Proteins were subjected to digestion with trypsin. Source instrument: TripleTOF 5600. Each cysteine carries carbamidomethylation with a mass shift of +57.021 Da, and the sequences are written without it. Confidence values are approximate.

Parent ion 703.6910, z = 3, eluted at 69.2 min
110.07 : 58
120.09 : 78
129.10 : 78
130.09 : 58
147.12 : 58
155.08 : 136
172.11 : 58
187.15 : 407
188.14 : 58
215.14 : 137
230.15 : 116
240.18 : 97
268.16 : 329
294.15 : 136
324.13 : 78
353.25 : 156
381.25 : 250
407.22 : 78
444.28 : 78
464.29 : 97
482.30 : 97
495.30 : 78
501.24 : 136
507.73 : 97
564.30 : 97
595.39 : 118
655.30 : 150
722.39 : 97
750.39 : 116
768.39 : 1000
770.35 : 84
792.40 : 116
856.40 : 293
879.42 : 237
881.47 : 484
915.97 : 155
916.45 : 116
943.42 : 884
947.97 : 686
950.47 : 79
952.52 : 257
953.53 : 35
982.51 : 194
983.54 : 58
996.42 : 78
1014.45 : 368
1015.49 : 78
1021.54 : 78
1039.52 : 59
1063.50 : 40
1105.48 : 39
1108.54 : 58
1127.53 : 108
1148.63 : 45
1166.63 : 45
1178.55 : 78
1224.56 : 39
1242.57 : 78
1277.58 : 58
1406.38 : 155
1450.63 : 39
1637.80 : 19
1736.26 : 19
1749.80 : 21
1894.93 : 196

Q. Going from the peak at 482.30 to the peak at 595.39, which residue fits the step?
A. Taking the difference yields 113.09, in agreement with leucine or isoleucine (L/I), residue mass 113.08.

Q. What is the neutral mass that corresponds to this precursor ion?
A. Applying (m/z − 1.00728) × 3 yields 2108.051 Da.

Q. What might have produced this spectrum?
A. TLPGLIGGSADLASSNM[+15.9949]TLM[+15.9949]K
P(correct): 99%

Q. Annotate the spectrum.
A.
mz,ion
129.10,y1-H2O+
130.09,y1-NH3+
187.15,a2+
215.14,b2+
268.16,int. LPG
294.15,y2+
381.25,int. LPGL
444.28,y4-CH4SO+
464.29,b5-H2O+
482.30,b5+
507.73,y9++
595.39,b6+
655.30,y5+
856.40,y7+
879.42,y8-CH4SO+
943.42,y8+
947.97,y19++
982.51,b11+
1014.45,y9+
1127.53,y10+
1148.63,b13-H2O+
1166.63,b13+
1224.56,y11-H2O+
1242.57,y11+
1894.93,y19+

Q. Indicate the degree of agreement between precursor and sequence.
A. The calculated m/z equals 703.6904; accordingly, the error equals +0.9 ppm.

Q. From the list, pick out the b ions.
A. b2, b5, b6, b11 and b13.

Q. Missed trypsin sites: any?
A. No missed cleavages.